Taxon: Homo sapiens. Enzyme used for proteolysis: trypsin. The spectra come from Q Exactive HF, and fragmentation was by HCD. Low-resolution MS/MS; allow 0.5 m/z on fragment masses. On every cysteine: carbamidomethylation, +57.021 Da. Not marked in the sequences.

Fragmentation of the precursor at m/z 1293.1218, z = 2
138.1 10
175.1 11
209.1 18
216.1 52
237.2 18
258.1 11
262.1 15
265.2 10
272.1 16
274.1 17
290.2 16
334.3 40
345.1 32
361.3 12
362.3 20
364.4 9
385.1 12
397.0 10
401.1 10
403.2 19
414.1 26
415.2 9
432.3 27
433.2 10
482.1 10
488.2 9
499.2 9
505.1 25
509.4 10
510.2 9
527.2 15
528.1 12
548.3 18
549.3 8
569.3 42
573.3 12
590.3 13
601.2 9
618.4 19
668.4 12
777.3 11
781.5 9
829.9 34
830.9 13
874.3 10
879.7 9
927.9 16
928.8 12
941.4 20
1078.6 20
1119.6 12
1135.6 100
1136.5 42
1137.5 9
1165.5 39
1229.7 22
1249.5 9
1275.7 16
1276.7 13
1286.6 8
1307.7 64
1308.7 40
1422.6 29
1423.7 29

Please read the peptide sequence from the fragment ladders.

With a charge of 2+, the precursor at m/z 1293.1218 amounts to 2584.229 Da as a neutral molecule.

Start at 19.018 (water plus a proton) and follow the y series from the C-terminus:
y1 175.1: +156.1 = R
y2 262.1: +87.0 = S
y3 361.3: +99.2 = V
y4 432.3: +71.0 = A
y5 569.3: +137.0 = H
y6 668.4: +99.1 = V
y7 781.5: +113.1 = L/I
y8 941.4: +159.9 = C(+57.02)
y9 1078.6: +137.2 = H
y10 1135.6: +57.0 = G
y12 1307.7: +172.1 = a mass that would fit A + T, or D + G
y13 1422.6: +114.9 = D
The gap from the last y ion to the whole peptide (MH+) is 1162.6, which corresponds to a stretch of undetermined residues

b ions read from the N-terminal end; the starting point is a proton (1.007):
b2 216.1: +215.1 = a mass that would fit K/Q + S, or N + T
b3 345.1: +129.0 = E
b4 505.1: +160.0 = C(+57.02)
b5 618.4: +113.3 = L/I

The complement of y 1422.6 lies 545.2 from b 618.4: a stretch of undetermined residues

Reading, N- to C-terminus: [215.1 Da]ECL[545.2 Da]D[172.1 Da]GHCLVHAVSR (unresolved stretches are given as masses). Read L as L or I.

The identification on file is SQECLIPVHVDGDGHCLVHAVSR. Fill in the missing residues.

215.1 = SQ (calculated 215.091)
545.2 = IPVHV (calculated 545.333)
172.1 = GD (calculated 172.048)
Its calculated mass is 2584.227 Da, and the precursor gives 2584.229.

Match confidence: 99%
Annotation: {"175.1": "y1", "216.1": "b2", "262.1": "y2", "345.1": "b3", "361.3": "y3", "432.3": "y4", "433.2": "y4 13C", "488.2": "b4-NH3", "505.1": "b4", "569.3": "y5", "590.3": "a5", "601.2": "b5-NH3", "618.4": "b5", "668.4": "y6", "781.5": "y7", "829.9": "y15++", "927.9": "y17++", "941.4": "y8", "1078.6": "y9", "1135.6": "y10", "1136.5": "y10 13C", "1307.7": "y12", "1308.7": "y12 13C", "1422.6": "y13", "1423.7": "y13 13C"}